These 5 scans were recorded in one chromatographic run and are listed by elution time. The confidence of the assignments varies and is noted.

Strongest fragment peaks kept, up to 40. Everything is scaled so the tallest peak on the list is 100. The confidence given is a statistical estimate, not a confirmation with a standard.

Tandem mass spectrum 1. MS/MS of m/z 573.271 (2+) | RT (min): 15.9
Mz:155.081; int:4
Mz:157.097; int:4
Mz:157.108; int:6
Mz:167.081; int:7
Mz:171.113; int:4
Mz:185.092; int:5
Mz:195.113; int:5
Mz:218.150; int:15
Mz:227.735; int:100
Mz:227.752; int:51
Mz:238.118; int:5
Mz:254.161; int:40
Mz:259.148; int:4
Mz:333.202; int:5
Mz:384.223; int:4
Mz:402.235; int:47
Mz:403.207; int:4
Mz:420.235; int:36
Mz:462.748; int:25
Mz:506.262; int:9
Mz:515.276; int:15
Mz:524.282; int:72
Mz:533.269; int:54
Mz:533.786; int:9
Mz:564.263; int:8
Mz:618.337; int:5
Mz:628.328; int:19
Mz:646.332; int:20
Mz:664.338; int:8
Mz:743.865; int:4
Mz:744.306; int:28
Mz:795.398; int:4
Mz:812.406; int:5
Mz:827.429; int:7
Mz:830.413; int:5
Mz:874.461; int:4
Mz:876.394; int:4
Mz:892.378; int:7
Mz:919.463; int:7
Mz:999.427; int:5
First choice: RPPS[Phospho]PEPSAK, probability 95%
Molecular formula: C46H77N14O18P; Backbone bonds with an ion: 5 of 9; Residues the ladder does not order: R1-P2, P3-S4, P5-E6, P7-S8
Fragment annotation:
Mz:155.081; int:4; assignment:unassigned
Mz:157.097; int:4; assignment:int PS-CO
Mz:157.108; int:6; assignment:unassigned
Mz:167.081; int:7; assignment:int PS-H2O
Mz:171.113; int:4; assignment:unassigned
Mz:185.092; int:5; assignment:int PS
Mz:195.113; int:5; assignment:int PP
Mz:218.150; int:15; assignment:y(2)
Mz:227.735; int:100; assignment:unassigned
Mz:227.752; int:51; assignment:unassigned
Mz:238.118; int:5; assignment:unassigned
Mz:254.161; int:40; assignment:b(2)
Mz:259.148; int:4; assignment:b(5)-H3PO4^2
Mz:333.202; int:5; assignment:b(3)-H2O
Mz:384.223; int:4; assignment:y(4)-H2O
Mz:402.235; int:47; assignment:y(4)
Mz:403.207; int:4; assignment:unassigned
Mz:420.235; int:36; assignment:b(4)-H3PO4
Mz:462.748; int:25; assignment:unassigned
Mz:506.262; int:9; assignment:unassigned
Mz:515.276; int:15; assignment:unassigned
Mz:524.282; int:72; assignment:p-H3PO4^2
Mz:533.269; int:54; assignment:unassigned
Mz:533.786; int:9; assignment:unassigned
Mz:564.263; int:8; assignment:p-H2O^2
Mz:618.337; int:5; assignment:unassigned
Mz:628.328; int:19; assignment:y(6)
Mz:646.332; int:20; assignment:b(6)-H3PO4
Mz:664.338; int:8; assignment:unassigned
Mz:743.865; int:4; assignment:unassigned
Mz:744.306; int:28; assignment:b(6)
Mz:795.398; int:4; assignment:unassigned
Mz:812.406; int:5; assignment:unassigned
Mz:827.429; int:7; assignment:unassigned
Mz:830.413; int:5; assignment:b(8)-H3PO4
Mz:874.461; int:4; assignment:unassigned
Mz:876.394; int:4; assignment:unassigned
Mz:892.378; int:7; assignment:y(8)
Mz:919.463; int:7; assignment:unassigned
Mz:999.427; int:5; assignment:b(9)

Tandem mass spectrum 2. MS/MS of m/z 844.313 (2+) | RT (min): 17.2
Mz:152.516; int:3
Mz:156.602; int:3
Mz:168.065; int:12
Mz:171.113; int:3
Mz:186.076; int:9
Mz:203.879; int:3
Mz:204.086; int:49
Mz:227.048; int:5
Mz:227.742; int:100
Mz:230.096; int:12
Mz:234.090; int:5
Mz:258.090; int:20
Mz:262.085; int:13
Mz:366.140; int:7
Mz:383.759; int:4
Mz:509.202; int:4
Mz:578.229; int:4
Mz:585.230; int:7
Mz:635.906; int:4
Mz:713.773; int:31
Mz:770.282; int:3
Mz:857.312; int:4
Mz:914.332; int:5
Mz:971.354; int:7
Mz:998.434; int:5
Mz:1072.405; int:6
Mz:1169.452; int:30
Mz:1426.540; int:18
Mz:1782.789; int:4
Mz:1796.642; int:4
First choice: TC[Carbamidomethyl]PC[Carbamidomethyl]PTGGSC[Carbamidomethyl]TC[Carbamidomethyl]SDK, probability 99%
Molecular formula: C62H102N20O27S4; Backbone bonds with an ion: 8 of 14; Residues the ladder does not order: T1-C2, P3-C4, C10-T11, C12-K15
Fragment annotation:
Mz:152.516; int:3; assignment:unassigned
Mz:156.602; int:3; assignment:unassigned
Mz:168.065; int:12; assignment:unassigned
Mz:171.113; int:3; assignment:unassigned
Mz:186.076; int:9; assignment:unassigned
Mz:203.879; int:3; assignment:unassigned
Mz:204.086; int:49; assignment:unassigned
Mz:227.048; int:5; assignment:unassigned
Mz:227.742; int:100; assignment:unassigned
Mz:230.096; int:12; assignment:unassigned
Mz:234.090; int:5; assignment:a(2)
Mz:258.090; int:20; assignment:unassigned
Mz:262.085; int:13; assignment:b(2)
Mz:366.140; int:7; assignment:unassigned
Mz:383.759; int:4; assignment:unassigned
Mz:509.202; int:4; assignment:y(4)
Mz:578.229; int:4; assignment:unassigned
Mz:585.230; int:7; assignment:y(11)^2
Mz:635.906; int:4; assignment:unassigned
Mz:713.773; int:31; assignment:y(13)^2
Mz:770.282; int:3; assignment:y(6)
Mz:857.312; int:4; assignment:y(7)
Mz:914.332; int:5; assignment:y(8)
Mz:971.354; int:7; assignment:y(9)
Mz:998.434; int:5; assignment:unassigned
Mz:1072.405; int:6; assignment:y(10)
Mz:1169.452; int:30; assignment:y(11)
Mz:1426.540; int:18; assignment:y(13)
Mz:1782.789; int:4; assignment:unassigned
Mz:1796.642; int:4; assignment:unassigned

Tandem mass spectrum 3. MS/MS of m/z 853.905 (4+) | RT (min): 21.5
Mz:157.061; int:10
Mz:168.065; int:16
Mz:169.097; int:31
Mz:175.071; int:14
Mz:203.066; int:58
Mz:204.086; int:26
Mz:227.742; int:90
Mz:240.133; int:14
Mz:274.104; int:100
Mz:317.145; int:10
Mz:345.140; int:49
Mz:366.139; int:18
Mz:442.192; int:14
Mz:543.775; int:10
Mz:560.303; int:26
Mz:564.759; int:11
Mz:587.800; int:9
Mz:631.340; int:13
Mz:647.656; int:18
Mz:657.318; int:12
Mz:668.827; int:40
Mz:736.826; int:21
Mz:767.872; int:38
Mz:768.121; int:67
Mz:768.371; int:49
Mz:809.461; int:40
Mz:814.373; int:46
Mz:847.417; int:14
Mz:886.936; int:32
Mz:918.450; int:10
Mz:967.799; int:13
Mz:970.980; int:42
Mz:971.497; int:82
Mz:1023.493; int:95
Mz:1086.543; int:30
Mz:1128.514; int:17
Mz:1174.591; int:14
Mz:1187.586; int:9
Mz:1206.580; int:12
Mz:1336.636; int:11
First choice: SDAAPAASDSKPSSAEPAPSSK[Carbamidomethyl]ETPAASEAPSSAAK, probability 30%; or SDAAPAASDSKPSSAEPAPSSKE[Carbamidomethyl]TPAASEAPSSAAK, probability 10%; or other, probability 60%
These differ only in where the modification sits.
Fragment annotation for the leading candidate:
Mz:157.061; int:10; assignment:unassigned
Mz:168.065; int:16; assignment:unassigned
Mz:169.097; int:31; assignment:int AP
Mz:175.071; int:14; assignment:a(2)
Mz:203.066; int:58; assignment:b(2)
Mz:204.086; int:26; assignment:unassigned
Mz:227.742; int:90; assignment:unassigned
Mz:240.133; int:14; assignment:int AAP
Mz:274.104; int:100; assignment:b(3)
Mz:317.145; int:10; assignment:a(4)
Mz:345.140; int:49; assignment:b(4)
Mz:366.139; int:18; assignment:unassigned
Mz:442.192; int:14; assignment:b(5)
Mz:543.775; int:10; assignment:y(12)^2
Mz:560.303; int:26; assignment:y(6)
Mz:564.759; int:11; assignment:unassigned
Mz:587.800; int:9; assignment:unassigned
Mz:631.340; int:13; assignment:y(7)
Mz:647.656; int:18; assignment:y(20)^3
Mz:657.318; int:12; assignment:unassigned
Mz:668.827; int:40; assignment:unassigned
Mz:736.826; int:21; assignment:b(16)^2
Mz:767.872; int:38; assignment:unassigned
Mz:768.121; int:67; assignment:unassigned
Mz:768.371; int:49; assignment:unassigned
Mz:809.461; int:40; assignment:unassigned
Mz:814.373; int:46; assignment:unassigned
Mz:847.417; int:14; assignment:y(9)
Mz:886.936; int:32; assignment:y(18)^2
Mz:918.450; int:10; assignment:y(10)
Mz:967.799; int:13; assignment:unassigned
Mz:970.980; int:42; assignment:y(20)^2
Mz:971.497; int:82; assignment:unassigned
Mz:1023.493; int:95; assignment:y(32)^3
Mz:1086.543; int:30; assignment:y(12)
Mz:1128.514; int:17; assignment:unassigned
Mz:1174.591; int:14; assignment:unassigned
Mz:1187.586; int:9; assignment:y(13)
Mz:1206.580; int:12; assignment:y(25)^2
Mz:1336.636; int:11; assignment:unassigned

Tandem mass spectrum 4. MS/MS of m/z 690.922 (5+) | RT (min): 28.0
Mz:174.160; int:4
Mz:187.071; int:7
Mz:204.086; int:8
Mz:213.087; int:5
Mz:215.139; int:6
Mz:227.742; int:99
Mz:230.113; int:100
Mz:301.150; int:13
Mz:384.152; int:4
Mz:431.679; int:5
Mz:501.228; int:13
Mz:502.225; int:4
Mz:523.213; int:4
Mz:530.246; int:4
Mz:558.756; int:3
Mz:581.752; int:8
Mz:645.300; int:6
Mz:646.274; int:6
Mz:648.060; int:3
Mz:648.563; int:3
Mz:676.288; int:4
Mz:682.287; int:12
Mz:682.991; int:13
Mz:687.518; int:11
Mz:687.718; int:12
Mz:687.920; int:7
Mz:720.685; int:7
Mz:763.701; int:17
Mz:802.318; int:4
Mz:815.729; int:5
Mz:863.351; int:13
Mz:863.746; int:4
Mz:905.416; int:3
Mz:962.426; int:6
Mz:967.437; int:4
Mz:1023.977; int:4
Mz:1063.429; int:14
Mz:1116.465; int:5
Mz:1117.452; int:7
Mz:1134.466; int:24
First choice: SREESSGEGSGVEILANRPYTDGPGGN[Deamidated]GQYTHK, probability 75%; or other, probability 25%
Fragment annotation:
Mz:174.160; int:4; assignment:unassigned
Mz:187.071; int:7; assignment:unassigned
Mz:204.086; int:8; assignment:unassigned
Mz:213.087; int:5; assignment:unassigned
Mz:215.139; int:6; assignment:unassigned
Mz:227.742; int:99; assignment:unassigned
Mz:230.113; int:100; assignment:unassigned
Mz:301.150; int:13; assignment:int GSGV
Mz:384.152; int:4; assignment:int PGGN[Deamidated]G
Mz:431.679; int:5; assignment:b(8)^2
Mz:501.228; int:13; assignment:unassigned
Mz:502.225; int:4; assignment:b(4)
Mz:523.213; int:4; assignment:b(11)-H2O^2
Mz:530.246; int:4; assignment:y(10)^2
Mz:558.756; int:3; assignment:y(11)^2
Mz:581.752; int:8; assignment:b(12)^2
Mz:645.300; int:6; assignment:y(18)^3
Mz:646.274; int:6; assignment:b(13)^2
Mz:648.060; int:3; assignment:unassigned
Mz:648.563; int:3; assignment:unassigned
Mz:676.288; int:4; assignment:b(6)
Mz:682.287; int:12; assignment:unassigned
Mz:682.991; int:13; assignment:y(19)^3
Mz:687.518; int:11; assignment:p-NH3^5
Mz:687.718; int:12; assignment:p-NH3^5 isotope
Mz:687.920; int:7; assignment:p-NH3^5 2nd isotope
Mz:720.685; int:7; assignment:y(20)^3
Mz:763.701; int:17; assignment:y(21)^3
Mz:802.318; int:4; assignment:unassigned
Mz:815.729; int:5; assignment:y(23)^3
Mz:863.351; int:13; assignment:unassigned
Mz:863.746; int:4; assignment:y(25)^3
Mz:905.416; int:3; assignment:y(8)
Mz:962.426; int:6; assignment:y(9)
Mz:967.437; int:4; assignment:y(18)^2
Mz:1023.977; int:4; assignment:y(19)^2
Mz:1063.429; int:14; assignment:b(11)
Mz:1116.465; int:5; assignment:unassigned
Mz:1117.452; int:7; assignment:unassigned
Mz:1134.466; int:24; assignment:unassigned

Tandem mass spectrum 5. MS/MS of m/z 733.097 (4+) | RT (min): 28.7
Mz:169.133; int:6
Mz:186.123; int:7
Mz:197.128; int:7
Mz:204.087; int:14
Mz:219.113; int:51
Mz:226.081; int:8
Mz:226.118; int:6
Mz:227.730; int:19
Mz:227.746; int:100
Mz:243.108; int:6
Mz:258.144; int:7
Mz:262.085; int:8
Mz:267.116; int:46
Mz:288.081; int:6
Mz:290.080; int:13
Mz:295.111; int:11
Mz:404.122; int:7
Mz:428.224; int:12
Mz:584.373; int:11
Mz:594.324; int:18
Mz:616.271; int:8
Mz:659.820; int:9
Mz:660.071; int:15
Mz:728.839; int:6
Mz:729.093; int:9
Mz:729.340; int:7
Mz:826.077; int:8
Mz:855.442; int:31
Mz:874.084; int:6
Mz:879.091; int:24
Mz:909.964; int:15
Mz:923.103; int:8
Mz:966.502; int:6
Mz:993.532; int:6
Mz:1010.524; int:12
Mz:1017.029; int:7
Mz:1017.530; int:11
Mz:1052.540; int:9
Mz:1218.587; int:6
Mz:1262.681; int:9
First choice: YMC[Carbamidomethyl]ENQATISSK[Carbamidomethyl]LQAC[Carbamidomethyl]C[Carbamidomethyl]DKPVLQK, probability 30%; or other, probability 70%
Fragment annotation:
Mz:169.133; int:6; assignment:unassigned
Mz:186.123; int:7; assignment:unassigned
Mz:197.128; int:7; assignment:unassigned
Mz:204.087; int:14; assignment:unassigned
Mz:219.113; int:51; assignment:unassigned
Mz:226.081; int:8; assignment:unassigned
Mz:226.118; int:6; assignment:unassigned
Mz:227.730; int:19; assignment:unassigned
Mz:227.746; int:100; assignment:unassigned
Mz:243.108; int:6; assignment:unassigned
Mz:258.144; int:7; assignment:y(2)-NH3
Mz:262.085; int:8; assignment:unassigned
Mz:267.116; int:46; assignment:a(2)
Mz:288.081; int:6; assignment:unassigned
Mz:290.080; int:13; assignment:unassigned
Mz:295.111; int:11; assignment:b(2)
Mz:404.122; int:7; assignment:int C[Carbamidomethyl]EN
Mz:428.224; int:12; assignment:unassigned
Mz:584.373; int:11; assignment:y(5)
Mz:594.324; int:18; assignment:unassigned
Mz:616.271; int:8; assignment:unassigned
Mz:659.820; int:9; assignment:unassigned
Mz:660.071; int:15; assignment:unassigned
Mz:728.839; int:6; assignment:p-NH3^4
Mz:729.093; int:9; assignment:p-NH3^4 isotope
Mz:729.340; int:7; assignment:p-NH3^4 2nd isotope
Mz:826.077; int:8; assignment:unassigned
Mz:855.442; int:31; assignment:unassigned
Mz:874.084; int:6; assignment:unassigned
Mz:879.091; int:24; assignment:y(22)^3
Mz:909.964; int:15; assignment:y(15)^2
Mz:923.103; int:8; assignment:unassigned
Mz:966.502; int:6; assignment:y(16)^2
Mz:993.532; int:6; assignment:unassigned
Mz:1010.524; int:12; assignment:unassigned
Mz:1017.029; int:7; assignment:y(17)^2
Mz:1017.530; int:11; assignment:y(17)^2 isotope
Mz:1052.540; int:9; assignment:y(18)^2
Mz:1218.587; int:6; assignment:y(10)
Mz:1262.681; int:9; assignment:unassigned

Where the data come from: The protease here was trypsin. Dissociation method: HCD.